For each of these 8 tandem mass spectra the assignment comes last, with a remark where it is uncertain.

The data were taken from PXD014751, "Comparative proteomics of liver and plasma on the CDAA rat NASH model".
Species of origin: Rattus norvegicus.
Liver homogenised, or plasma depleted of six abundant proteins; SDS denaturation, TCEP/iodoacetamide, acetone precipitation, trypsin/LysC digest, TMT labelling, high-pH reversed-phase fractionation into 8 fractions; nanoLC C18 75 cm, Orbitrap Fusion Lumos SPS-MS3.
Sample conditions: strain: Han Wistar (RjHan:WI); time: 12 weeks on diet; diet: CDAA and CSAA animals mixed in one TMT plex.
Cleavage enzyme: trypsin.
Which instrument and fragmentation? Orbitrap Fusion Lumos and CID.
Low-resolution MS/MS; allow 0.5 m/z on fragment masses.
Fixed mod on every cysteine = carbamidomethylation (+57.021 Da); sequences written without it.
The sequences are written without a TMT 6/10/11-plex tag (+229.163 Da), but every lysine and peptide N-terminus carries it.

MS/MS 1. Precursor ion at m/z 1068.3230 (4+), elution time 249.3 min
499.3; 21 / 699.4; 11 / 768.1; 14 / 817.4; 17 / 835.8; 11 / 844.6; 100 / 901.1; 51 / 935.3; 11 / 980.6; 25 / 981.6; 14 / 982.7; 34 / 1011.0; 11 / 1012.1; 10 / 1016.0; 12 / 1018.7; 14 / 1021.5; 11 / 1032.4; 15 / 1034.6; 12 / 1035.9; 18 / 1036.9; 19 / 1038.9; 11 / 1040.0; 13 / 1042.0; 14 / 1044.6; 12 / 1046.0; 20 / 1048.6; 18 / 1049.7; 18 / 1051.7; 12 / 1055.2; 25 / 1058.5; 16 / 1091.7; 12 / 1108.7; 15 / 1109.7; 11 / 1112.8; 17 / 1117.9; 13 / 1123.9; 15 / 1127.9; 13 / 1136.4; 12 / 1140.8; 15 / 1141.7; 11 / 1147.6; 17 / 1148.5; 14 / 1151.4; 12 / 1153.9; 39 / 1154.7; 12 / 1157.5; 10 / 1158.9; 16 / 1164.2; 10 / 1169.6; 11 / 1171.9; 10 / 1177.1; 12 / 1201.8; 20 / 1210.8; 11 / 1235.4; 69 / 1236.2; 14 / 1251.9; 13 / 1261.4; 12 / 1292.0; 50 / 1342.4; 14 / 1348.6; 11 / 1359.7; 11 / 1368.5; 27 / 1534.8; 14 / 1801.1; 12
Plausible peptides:
1. AWQTTPSTVSATNLIYPIFVTDVPDDVQPIASLPGVAR via the M+1 peak, probability 0.90
Fragment annotation:
y5	499.3
y7	699.4
y15^2	768.1
b5	817.4
b14^2	844.6
b15^2	901.1
y10	980.6
y10 iso1	981.6
b16^2	982.7
y20^2	1048.6
y11	1108.7
y11 iso1	1109.7
y22^2	1153.9
b20-H2O^2 or b9	1201.8
b20^2	1210.8
y23^2	1235.4
b21^2	1261.4
y24^2	1292.0
b11	1359.7
b23^2	1368.5
y15	1534.8
b15	1801.1

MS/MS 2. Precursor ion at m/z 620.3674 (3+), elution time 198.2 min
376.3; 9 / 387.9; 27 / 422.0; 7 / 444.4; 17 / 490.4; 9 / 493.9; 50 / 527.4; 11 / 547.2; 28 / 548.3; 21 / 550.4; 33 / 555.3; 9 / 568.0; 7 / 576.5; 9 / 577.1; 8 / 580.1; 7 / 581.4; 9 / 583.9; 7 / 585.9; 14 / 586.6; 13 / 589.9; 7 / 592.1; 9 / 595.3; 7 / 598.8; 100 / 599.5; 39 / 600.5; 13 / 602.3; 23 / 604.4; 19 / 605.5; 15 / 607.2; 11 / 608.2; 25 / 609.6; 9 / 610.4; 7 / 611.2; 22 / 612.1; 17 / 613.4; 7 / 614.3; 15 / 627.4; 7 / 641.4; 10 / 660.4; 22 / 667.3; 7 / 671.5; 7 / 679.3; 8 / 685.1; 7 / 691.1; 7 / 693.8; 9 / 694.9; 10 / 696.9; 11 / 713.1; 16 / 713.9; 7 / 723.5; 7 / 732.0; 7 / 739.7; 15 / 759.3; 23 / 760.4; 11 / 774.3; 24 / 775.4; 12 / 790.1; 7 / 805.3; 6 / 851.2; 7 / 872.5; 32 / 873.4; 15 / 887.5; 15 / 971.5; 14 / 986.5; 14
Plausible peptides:
1. DSQ(deam)VVQVVLDGLK, probability 0.90
Fragment annotation:
y1	376.3
y5^2	387.9
b6^2	444.4
b7^2	493.9
y8^2	550.4
b9^2	599.5
b4	660.4
b5	759.3
b5 iso1	760.4
y5	774.3
y5 iso1	775.4
b6	887.5
b7	986.5

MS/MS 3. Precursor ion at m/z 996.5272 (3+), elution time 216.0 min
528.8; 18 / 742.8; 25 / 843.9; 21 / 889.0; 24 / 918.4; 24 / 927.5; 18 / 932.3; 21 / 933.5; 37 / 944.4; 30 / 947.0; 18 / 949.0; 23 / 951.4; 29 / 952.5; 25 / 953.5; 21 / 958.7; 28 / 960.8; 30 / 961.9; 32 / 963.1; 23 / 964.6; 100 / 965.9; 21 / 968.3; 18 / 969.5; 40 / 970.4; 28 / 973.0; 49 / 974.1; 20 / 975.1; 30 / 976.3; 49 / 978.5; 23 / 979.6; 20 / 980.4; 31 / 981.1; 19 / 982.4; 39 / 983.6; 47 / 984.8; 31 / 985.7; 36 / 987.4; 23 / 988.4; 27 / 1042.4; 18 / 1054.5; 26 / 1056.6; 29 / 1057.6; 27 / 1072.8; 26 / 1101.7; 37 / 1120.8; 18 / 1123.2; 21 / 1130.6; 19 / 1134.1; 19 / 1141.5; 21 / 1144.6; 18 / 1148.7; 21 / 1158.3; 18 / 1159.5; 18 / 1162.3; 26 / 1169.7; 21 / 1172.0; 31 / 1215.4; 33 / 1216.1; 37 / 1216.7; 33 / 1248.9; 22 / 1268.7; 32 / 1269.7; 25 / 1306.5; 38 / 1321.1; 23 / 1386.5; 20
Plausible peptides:
1. ISALQSAGVIVSM(ox)SPAQLGTCMYK via the M+1 peak, probability 0.25
2. ISALQSAGVIVSM(ox)SPAQ(deam)LGTCMYK, probability 0.05
The extra dalton could be deamidation or an isotope peak.
Fragment annotation (best match):
y11^2 or b13-H2O^2	742.8
b15^2	843.9
y15^2	965.9
y6	988.4
b9	1056.6
y7	1101.7
y19^2	1123.2
b10	1169.7
b11	1268.7
b11 iso1	1269.7
b23^2	1306.5

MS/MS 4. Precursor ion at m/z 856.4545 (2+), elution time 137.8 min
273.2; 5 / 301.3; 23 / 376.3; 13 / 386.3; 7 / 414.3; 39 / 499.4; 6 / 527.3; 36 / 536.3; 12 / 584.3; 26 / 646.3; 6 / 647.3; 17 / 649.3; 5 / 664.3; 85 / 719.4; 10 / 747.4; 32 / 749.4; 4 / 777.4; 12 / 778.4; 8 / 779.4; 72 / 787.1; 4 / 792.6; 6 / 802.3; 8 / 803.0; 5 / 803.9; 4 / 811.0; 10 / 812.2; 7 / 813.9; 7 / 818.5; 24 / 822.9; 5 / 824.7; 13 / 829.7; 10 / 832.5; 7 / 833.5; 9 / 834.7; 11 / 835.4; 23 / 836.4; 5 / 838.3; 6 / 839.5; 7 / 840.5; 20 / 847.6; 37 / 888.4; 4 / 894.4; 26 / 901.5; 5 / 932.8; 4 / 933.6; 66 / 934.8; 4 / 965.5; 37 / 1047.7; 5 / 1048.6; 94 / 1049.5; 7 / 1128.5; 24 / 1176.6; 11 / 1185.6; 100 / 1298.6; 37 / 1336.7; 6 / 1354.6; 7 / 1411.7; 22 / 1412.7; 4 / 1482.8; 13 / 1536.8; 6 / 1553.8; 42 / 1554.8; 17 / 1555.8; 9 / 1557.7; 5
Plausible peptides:
1. ALLGYADDQCK, probability 0.99
Fragment annotation:
a1	273.2
b1	301.3
y1	376.3
a2	386.3
b2	414.3
a3	499.4
b3	527.3
y2	536.3
b4	584.3
y3-H2O	646.3
y3-NH3	647.3
y3	664.3
b5	747.4
y4	779.4
b6	818.5
parent-H2O^2	847.6
y5	894.4
b7	933.6
y6	965.5
b8	1048.6
b8 iso1	1049.5
y7	1128.5
b9	1176.6
y8	1185.6
y9	1298.6
b10	1336.7
y10	1411.7
y10 iso1	1412.7

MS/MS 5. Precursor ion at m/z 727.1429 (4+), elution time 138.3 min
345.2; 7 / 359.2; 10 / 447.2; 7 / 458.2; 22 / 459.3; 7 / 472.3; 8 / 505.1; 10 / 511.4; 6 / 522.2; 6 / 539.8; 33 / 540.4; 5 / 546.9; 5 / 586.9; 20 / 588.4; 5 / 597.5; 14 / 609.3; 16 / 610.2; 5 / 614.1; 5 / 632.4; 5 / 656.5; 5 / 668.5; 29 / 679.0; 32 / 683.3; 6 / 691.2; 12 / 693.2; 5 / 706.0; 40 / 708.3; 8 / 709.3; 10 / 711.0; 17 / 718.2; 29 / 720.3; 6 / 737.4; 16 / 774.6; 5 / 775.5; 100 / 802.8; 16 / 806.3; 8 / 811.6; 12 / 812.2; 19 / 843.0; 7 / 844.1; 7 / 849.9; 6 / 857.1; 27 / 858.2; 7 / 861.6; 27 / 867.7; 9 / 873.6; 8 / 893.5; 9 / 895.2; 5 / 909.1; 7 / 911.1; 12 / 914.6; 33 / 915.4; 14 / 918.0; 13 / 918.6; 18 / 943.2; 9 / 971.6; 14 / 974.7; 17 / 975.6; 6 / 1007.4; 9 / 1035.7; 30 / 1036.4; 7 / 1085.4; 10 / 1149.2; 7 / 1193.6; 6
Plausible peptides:
1. KSQIQEYVDYN(deam)GGAGVQHIALR, probability 0.99
Fragment annotation:
y3	359.2
b4^2	458.2
y4	472.3
y10^2	511.4
y11^2	539.8
b6^2	586.9
y12^2	597.5
y5	609.3
y5 iso1	610.2
b2-H2O	656.5
b7^2	668.5
y13^2	679.0
b8^2	718.2
y6-NH3	720.3
y6	737.4
a3	774.6
b9^2	775.5
b18^3	812.2
b10^2	857.1
y16^2	867.7
b20^3	873.6
y8	893.5
b11^2	914.6
b4	915.4
b12^2	943.2
b13^2	971.6
b14^2	1007.4
b15^2	1035.7
b16^2	1085.4
b17^2	1149.2
y12	1193.6

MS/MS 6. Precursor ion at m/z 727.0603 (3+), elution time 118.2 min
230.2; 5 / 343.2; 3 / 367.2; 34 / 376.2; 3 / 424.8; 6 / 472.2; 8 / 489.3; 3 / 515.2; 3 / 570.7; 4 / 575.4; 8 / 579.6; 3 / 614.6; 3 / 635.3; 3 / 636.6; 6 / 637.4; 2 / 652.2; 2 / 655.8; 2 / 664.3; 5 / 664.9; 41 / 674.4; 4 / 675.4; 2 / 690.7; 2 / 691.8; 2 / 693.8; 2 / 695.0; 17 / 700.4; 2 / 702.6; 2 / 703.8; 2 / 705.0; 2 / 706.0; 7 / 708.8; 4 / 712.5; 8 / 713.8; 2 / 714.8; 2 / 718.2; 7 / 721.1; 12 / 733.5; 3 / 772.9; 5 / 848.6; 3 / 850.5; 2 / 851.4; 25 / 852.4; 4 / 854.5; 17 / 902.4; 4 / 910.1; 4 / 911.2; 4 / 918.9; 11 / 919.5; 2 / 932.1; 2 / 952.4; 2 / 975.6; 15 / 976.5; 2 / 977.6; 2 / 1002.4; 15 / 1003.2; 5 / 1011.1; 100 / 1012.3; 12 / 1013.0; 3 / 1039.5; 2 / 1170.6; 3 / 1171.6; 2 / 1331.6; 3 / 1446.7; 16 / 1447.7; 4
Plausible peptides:
1. LEYTDTSYEDKK, probability 0.99
Fragment annotation:
b1	343.2
y2^2	367.2
y1	376.2
y3^2	424.8
b2	472.2
y4^2	489.3
y6^2	614.6
b3	635.3
y7^2	664.9
parent-H2O^3	721.1
y2	733.5
y9^2	772.9
y3	848.6
b5	851.4
b5 iso1	852.4
y10^2	854.5
b11^2	902.4
y11^2	918.9
b6	952.4
y4	977.6
b7	1039.5
b9	1331.6
b10	1446.7
b10 iso1	1447.7

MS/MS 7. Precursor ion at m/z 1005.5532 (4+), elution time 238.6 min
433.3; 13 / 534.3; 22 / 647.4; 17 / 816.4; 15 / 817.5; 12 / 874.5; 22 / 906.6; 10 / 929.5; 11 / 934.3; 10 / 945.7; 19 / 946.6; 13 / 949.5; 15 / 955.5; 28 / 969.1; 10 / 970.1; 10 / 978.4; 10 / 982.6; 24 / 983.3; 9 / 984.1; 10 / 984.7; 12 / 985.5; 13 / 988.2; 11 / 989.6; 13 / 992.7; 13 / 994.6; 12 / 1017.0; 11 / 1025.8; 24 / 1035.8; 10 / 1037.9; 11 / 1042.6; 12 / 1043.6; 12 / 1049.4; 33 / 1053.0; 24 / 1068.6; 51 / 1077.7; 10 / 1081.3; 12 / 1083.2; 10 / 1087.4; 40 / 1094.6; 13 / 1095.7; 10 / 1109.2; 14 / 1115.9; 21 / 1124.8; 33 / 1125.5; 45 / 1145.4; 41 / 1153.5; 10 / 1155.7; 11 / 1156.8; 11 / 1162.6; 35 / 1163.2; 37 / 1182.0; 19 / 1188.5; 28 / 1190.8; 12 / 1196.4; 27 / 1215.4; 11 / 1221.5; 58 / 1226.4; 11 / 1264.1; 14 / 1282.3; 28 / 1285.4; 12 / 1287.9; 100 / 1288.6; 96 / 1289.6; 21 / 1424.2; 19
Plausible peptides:
1. QVETELLPCLRYFGLRFYAYNPLAGGLLTGK via the M+1 peak, probability 0.85
Fragment annotation:
y2	433.3
y3	534.3
y4	647.4
b5	816.4
y7	874.5
b6	929.5
y8	945.7
y8 iso1	946.6
y16^2	985.5
b7	1042.6
b24^3	1049.4
y26^3	1068.6
b27^3	1124.8
y28^3	1145.4
y10	1155.7
b28^3	1162.6
y30^3	1221.5

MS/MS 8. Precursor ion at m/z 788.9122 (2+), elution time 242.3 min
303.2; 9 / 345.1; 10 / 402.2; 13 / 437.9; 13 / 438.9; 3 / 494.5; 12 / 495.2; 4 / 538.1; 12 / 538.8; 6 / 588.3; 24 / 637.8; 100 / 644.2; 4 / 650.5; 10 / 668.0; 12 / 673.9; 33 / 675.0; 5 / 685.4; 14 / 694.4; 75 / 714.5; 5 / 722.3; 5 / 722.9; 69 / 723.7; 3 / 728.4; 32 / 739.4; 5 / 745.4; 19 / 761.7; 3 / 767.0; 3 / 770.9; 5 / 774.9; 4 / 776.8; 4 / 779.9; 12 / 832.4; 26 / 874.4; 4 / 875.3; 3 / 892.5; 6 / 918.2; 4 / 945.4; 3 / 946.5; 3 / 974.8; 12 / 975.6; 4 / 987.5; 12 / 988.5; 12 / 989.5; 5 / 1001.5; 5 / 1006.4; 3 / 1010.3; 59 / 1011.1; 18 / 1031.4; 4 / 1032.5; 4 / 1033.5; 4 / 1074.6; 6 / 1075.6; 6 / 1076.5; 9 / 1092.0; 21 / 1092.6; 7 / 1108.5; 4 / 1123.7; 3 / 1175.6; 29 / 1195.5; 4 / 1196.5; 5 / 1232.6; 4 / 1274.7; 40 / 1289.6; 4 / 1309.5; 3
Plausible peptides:
1. DPENFPFVVLGN, probability 0.99
Fragment annotation:
y3	303.2
b1	345.1
y4	402.2
b4	685.4
y7-NH3	728.4
y7	745.4
parent-H2O^2	779.9
b5	832.4
y8	892.5
y9-H2O	988.5
b7	1076.5
b8	1175.6
y11	1232.6
b9	1274.7